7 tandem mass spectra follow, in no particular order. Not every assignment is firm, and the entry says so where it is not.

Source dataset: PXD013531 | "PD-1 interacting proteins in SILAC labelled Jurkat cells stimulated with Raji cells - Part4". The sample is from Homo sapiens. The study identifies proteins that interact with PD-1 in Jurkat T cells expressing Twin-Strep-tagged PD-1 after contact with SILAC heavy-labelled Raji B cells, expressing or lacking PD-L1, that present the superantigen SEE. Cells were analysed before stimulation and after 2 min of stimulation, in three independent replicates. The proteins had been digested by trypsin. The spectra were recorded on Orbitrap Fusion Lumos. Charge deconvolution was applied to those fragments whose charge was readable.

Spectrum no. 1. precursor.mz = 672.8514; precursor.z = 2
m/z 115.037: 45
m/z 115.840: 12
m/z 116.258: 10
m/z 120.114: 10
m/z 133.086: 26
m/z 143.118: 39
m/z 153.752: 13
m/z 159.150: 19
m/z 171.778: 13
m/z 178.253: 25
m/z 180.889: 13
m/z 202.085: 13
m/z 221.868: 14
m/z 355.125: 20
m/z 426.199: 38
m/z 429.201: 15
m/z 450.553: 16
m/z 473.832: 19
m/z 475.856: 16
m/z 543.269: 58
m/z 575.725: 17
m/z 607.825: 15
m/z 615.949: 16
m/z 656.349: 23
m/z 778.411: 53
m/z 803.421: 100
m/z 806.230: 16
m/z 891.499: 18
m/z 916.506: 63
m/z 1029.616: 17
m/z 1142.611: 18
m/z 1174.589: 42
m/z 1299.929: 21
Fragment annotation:
- 543.269: y4
- 656.349: y5 +L
- 803.421: y6 +F
- 916.506: y7 +L
- 1174.589: y9 +EE
- 429.201: b4
- 143.118: a2
Proposed sequence: GIEELFLDLC[Carbamidomethyl]K[Label:13C(6)15N(2)]
Conf.: near certain

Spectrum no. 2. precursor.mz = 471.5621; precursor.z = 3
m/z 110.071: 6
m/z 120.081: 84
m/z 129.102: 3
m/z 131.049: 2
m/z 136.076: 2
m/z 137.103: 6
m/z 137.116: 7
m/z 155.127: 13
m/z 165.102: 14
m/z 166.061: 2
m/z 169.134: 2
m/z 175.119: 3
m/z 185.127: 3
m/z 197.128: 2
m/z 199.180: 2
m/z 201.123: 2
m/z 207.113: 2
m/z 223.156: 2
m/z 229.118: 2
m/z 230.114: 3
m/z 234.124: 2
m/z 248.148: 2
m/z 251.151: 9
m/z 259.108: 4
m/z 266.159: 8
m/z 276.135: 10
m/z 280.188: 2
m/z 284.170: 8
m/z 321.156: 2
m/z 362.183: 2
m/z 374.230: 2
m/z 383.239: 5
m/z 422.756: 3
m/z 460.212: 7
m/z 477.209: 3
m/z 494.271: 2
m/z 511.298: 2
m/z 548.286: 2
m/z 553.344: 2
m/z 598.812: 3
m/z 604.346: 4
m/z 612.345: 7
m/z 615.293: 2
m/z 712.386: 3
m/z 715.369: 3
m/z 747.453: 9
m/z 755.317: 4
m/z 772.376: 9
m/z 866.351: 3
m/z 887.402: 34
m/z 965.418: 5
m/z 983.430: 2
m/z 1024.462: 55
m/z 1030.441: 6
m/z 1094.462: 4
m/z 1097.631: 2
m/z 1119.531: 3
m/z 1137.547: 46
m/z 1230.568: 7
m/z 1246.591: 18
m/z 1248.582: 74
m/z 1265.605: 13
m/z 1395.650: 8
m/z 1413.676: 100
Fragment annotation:
- 155.127: y1 +K[Label:13C(6)15N(2)]
- 284.170: y2 +E
- 383.239: y3 +V
- 511.298: y4 +Q
- 612.345: y5 +T
- 772.376: y6 +C[Carbamidomethyl]
- 887.402: y7 +D
- 1024.462: y8 +H
- 1137.547: y9 +L
- 1265.605: y10 +Q
- 276.135: b2 +FQ
- 321.156: b5^2+ +LHD
- 1030.441: b8 +C[Carbamidomethyl]TQ
- 137.116: y1-H2O
- 266.159: y2-H2O
- 494.271: y4-NH3
- 1119.531: y9-H2O
- 1248.582: y10-NH3
- 259.108: b2-NH3
- 201.123: int. VE-CO
- 223.156: int. LH-CO
- 229.118: int. VE
- 230.114: int. TQ
- 251.151: int. LH
- 110.071: Imm-H
- 120.081: Imm-F
Proposed sequence: FQLHDC[Carbamidomethyl]TQVEK[Label:13C(6)15N(2)]
Conf.: near certain

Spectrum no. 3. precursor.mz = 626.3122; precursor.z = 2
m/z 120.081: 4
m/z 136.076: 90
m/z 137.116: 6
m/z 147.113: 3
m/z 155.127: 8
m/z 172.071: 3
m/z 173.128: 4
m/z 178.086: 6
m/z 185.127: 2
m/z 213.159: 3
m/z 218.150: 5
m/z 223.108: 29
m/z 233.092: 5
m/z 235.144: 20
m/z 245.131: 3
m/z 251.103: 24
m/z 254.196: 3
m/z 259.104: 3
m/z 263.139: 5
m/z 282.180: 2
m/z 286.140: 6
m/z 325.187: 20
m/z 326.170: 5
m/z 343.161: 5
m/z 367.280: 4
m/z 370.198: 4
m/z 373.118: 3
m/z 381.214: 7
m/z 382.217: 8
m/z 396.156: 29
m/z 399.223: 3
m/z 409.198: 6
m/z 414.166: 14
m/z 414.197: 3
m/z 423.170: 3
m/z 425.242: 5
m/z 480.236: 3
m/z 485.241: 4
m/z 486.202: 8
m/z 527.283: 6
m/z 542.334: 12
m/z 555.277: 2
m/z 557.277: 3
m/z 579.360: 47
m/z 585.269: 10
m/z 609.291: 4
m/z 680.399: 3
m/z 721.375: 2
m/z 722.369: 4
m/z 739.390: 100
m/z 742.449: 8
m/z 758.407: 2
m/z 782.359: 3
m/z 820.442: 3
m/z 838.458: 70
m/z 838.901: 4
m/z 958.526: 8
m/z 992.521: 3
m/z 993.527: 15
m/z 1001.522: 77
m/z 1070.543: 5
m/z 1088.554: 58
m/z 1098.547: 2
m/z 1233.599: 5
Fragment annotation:
- 155.127: y1 +K[Label:13C(6)15N(2)]
- 254.196: y2 +V
- 367.280: y3 +L
- 579.360: y5 +PD
- 739.390: y6 +C[Carbamidomethyl]
- 370.198: y6^2+
- 838.458: y7 +V
- 1001.522: y8 +Y
- 1088.554: y9 +S
- 251.103: b2 +YS
- 414.166: b3 +Y
- 137.116: y1-H2O
- 721.375: y6-H2O
- 722.369: y6-NH3
- 820.442: y7-H2O
- 1070.543: y9-H2O
- 233.092: b2-H2O
- 396.156: b3-H2O
- 223.108: a2
- 213.159: int. LV
- 235.144: int. YV-CO
- 263.139: int. YV
- 326.170: int. PDL
- 373.118: int. C[Carbamidomethyl]PD
- 423.170: int. YVC[Carbamidomethyl]
- 425.242: int. PDLV
- 486.202: int. C[Carbamidomethyl]PDL
- 136.076: Imm-Y
Proposed sequence: YSYVC[Carbamidomethyl]PDLVK[Label:13C(6)15N(2)]
Conf.: near certain

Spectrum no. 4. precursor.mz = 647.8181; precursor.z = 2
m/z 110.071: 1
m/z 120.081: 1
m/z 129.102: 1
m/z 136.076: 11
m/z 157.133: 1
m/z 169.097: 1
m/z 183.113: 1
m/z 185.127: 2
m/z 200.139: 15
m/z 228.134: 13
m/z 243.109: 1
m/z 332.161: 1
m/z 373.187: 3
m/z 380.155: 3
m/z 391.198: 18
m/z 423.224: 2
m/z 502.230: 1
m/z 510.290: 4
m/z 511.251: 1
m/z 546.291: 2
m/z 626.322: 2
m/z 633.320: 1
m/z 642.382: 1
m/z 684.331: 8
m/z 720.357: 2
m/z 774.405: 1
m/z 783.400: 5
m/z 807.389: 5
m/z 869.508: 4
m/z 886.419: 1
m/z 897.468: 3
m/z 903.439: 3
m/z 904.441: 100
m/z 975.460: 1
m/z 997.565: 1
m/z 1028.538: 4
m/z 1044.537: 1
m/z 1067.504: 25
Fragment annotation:
- 185.127: y1 +R[Label:13C(6)15N(4)]
- 546.291: y4 +PYT
- 633.320: y5 +S
- 720.357: y6 +S
- 807.389: y7 +S
- 904.441: y8 +P
- 1067.504: y9 +Y
- 228.134: b2 +NL
- 391.198: b3 +Y
- 373.187: b3-H2O
- 200.139: a2
- 136.076: Imm-Y
Proposed sequence: NLYPSSSPYTR[Label:13C(6)15N(4)]
Conf.: near certain

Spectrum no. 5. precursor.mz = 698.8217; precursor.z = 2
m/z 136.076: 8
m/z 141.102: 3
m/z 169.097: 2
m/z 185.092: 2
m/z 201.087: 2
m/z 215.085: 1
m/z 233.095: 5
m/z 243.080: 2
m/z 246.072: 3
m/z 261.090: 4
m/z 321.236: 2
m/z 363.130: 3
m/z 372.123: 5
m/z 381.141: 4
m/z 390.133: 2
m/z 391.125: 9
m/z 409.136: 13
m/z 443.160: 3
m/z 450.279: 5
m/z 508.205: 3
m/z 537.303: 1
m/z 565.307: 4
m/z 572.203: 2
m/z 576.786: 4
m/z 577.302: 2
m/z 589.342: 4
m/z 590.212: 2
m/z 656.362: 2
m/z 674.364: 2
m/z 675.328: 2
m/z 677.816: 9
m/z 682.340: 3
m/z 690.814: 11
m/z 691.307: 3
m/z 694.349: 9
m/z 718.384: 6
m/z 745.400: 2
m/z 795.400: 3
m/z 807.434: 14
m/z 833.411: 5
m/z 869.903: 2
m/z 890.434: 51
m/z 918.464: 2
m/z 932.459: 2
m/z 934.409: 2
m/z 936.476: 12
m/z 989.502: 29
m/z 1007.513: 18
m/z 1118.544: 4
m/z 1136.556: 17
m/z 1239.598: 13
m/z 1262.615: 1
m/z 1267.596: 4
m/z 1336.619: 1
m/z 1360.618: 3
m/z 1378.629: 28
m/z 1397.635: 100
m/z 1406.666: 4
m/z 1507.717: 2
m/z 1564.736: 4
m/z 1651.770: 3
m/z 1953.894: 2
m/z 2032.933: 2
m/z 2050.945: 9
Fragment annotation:
- 321.236: y2 +R[Label:13C(6)15N(4)]K[Label:13C(6)15N(2)]
- 450.279: y3 +E
- 565.307: y4 +D
- 694.349: y5 +E
- 807.434: y6 +L
- 936.476: y7 +E
- 1007.513: y8 +A
- 1136.556: y9 +E
- 1267.596: y10 +M
- 261.090: b2 +EM
- 390.133: b3 +E
- 590.212: b5 +AE
- 918.464: y7-H2O
- 989.502: y8-H2O
- 1118.544: y9-H2O
- 243.080: b2-H2O
- 372.123: b3-H2O
- 443.160: b4-H2O
- 572.203: b5-H2O
- 233.095: a2
Proposed sequence: EMEAELEDER[Label:13C(6)15N(4)]K[Label:13C(6)15N(2)]
Conf.: near certain

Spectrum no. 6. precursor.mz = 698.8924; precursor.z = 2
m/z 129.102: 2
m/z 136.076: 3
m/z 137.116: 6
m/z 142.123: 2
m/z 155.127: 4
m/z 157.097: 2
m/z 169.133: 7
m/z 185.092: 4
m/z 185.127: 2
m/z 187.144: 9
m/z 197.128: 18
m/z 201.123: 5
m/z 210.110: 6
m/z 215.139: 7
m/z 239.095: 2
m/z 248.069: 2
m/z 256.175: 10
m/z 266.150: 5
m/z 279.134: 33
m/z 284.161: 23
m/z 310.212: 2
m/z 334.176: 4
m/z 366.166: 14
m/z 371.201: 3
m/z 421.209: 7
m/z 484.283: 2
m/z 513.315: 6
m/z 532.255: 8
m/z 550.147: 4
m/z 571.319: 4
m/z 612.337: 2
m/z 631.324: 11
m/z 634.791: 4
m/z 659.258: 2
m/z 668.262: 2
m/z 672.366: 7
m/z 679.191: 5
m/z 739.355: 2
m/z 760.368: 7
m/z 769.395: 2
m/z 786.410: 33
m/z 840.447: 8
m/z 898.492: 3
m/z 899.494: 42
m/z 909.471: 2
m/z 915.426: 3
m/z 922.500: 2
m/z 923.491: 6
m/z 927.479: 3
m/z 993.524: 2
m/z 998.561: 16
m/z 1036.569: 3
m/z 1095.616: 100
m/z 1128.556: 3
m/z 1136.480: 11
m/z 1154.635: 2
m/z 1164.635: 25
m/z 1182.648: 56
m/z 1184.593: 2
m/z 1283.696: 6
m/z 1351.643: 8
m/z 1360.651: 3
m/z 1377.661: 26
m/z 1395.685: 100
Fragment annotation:
- 155.127: y1 +K[Label:13C(6)15N(2)]
- 256.175: y2 +T
- 371.201: y3 +D
- 484.283: y4 +L
- 571.319: y5 +S
- 672.366: y6 +T
- 786.410: y7 +N
- 899.494: y8 +I
- 998.561: y9 +V
- 1095.616: y10 +P
- 1182.648: y11 +S
- 1283.696: y12 +T
- 215.139: b2 +LT
- 137.116: y1-H2O
- 1164.635: y11-H2O
- 197.128: b2-H2O
- 284.161: b3-H2O
- 187.144: a2
- 157.097: int. SP-CO
- 185.092: int. SP
- 201.123: int. SL
- 310.212: int. PVI
- 612.337: int. PVINTS
Proposed sequence: LTSPVINTSLDTK[Label:13C(6)15N(2)]
Conf.: near certain

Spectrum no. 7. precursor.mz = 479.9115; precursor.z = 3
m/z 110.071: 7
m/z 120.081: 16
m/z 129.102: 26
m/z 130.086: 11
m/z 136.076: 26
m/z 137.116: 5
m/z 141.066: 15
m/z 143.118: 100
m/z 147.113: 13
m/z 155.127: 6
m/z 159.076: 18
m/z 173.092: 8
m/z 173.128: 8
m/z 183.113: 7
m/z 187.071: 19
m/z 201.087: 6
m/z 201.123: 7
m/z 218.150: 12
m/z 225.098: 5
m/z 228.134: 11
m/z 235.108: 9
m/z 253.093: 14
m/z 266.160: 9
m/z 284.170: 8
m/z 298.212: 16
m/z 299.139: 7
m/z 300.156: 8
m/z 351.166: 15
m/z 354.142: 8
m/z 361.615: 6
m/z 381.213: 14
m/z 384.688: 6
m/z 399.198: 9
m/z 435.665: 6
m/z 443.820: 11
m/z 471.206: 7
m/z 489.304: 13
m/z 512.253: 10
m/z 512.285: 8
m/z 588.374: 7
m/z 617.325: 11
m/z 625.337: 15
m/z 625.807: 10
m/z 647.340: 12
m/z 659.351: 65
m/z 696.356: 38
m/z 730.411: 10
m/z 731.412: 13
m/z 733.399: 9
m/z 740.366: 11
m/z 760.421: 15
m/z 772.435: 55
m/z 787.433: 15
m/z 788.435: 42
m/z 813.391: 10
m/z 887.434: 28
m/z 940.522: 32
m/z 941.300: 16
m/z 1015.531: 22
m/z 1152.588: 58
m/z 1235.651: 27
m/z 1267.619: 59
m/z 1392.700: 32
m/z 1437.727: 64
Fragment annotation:
- 147.113: y1 +K
- 218.150: y2 +A
- 381.213: y3 +Y
- 512.253: y4 +M
- 625.337: y5 +L
- 740.366: y6 +D
- 887.434: y7 +F
- 1015.531: y8 +K
- 813.391: b6
- 129.102: y1-H2O
- 130.086: y1-NH3
- 201.123: a2
- 1437.727: p
- 110.071: Imm-H
- 120.081: Imm-F
- 136.076: Imm-Y
Proposed sequence: LDH[Carbamidomethyl]KFDLMYAK
Conf.: toss-up
Could also be: [Carbamidomethyl]-LDHKFDLMYAK (long shot); LD[Carbamidomethyl]HKFDLMYAK (long shot)